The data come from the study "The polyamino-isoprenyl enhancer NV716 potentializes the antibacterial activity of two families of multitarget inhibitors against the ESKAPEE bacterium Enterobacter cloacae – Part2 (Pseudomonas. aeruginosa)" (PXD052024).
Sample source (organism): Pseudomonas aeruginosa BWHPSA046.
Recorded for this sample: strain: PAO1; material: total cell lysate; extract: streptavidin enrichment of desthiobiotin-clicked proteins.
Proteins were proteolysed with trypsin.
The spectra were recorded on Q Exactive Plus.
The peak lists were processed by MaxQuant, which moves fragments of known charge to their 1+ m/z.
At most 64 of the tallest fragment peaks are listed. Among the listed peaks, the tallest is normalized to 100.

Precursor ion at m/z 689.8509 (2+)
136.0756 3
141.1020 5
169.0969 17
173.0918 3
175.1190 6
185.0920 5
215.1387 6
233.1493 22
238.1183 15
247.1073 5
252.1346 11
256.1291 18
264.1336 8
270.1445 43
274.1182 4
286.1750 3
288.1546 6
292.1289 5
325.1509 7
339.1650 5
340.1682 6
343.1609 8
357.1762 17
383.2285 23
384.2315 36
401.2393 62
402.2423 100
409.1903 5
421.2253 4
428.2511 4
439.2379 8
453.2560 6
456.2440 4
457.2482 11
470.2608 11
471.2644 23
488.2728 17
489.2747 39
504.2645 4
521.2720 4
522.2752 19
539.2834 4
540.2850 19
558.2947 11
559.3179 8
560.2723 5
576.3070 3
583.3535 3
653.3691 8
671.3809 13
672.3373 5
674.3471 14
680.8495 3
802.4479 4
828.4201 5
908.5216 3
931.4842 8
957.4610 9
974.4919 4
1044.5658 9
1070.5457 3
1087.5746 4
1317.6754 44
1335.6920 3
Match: QYIEK[Carbamyl]DAALER 0.35
Neutral mass: 1377.687 Da
Peak assignments: Imm-Y at 136.0756 | y1+ at 175.1190 | a2+ at 264.1336 | b2-H2O+ at 274.1182 | b2+ at 292.1289 | y5+ at 559.3179 | y6+ at 674.3471 | p-H2O++ at 680.8495 | y7-NH3+ at 828.4201 | y8-NH3+ at 957.4610 | y8+ at 974.4919 | y9-NH3+ at 1070.5457 | y9+ at 1087.5746